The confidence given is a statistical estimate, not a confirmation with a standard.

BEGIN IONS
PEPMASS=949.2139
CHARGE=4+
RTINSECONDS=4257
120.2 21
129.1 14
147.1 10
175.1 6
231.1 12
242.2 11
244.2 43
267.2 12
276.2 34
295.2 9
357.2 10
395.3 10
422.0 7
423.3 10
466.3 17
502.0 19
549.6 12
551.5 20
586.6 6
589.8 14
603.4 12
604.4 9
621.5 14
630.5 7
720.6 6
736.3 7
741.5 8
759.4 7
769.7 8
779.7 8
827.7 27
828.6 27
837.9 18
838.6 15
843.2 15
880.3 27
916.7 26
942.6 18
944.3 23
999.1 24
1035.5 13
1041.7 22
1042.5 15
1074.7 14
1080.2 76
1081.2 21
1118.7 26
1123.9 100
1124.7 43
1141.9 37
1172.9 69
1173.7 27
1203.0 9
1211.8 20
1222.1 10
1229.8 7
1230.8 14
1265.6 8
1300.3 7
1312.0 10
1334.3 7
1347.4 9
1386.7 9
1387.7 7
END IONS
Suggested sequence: RNTTTGASAAAVASLVSGPLSHSASFSSPMGSTEDLNSK
Estimated confidence: fairly high
Monoisotopic mass: 3792.8225 Da | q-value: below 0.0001 | Protein match: Signal-induced proliferation-associated 1-like protein 1 (Sipa1l1, Q8C0T5) | Residues: 357-395 | Organism: Mus musculus | Observed mass: 3792.826 Da | Residues whose order the peaks leave open: R1-T3, T4-S8, G18-P19, L20-F26, P29-D35, L36-S38
Explained peaks:
- y36^3, 1141.9
- y22^2, 1118.7
- y20^2, 1041.7
- immonium F, 120.2
- b12^2, 551.5
- y24^2, 1211.8
- b11^2, 502.0
- b10^2, 466.3
- a1 or y1-18, 129.1
- y11^2, 589.8
- a6, 603.4
- y4^2, 231.1
- b26^2, 1222.1
- b8^2, 395.3
- y1, 147.1
- y26^2, 1312.0
- y27^2, 1347.4
- y12, 1265.6
- b16^2, 736.3
- b14^2, 630.5

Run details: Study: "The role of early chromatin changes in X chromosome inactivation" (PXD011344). Sample: Mus musculus. The sample: strain: TX1072 female embryonic stem cell line or derived clone; material: embryonic stem cell nuclear extract; extract: anti-FLAG immunoprecipitation, on-bead digest. enzyme=trypsin. The instrument was Orbitrap Fusion, and the fragmentation method was HCD. Fragment m/z values are accurate only to about 0.5.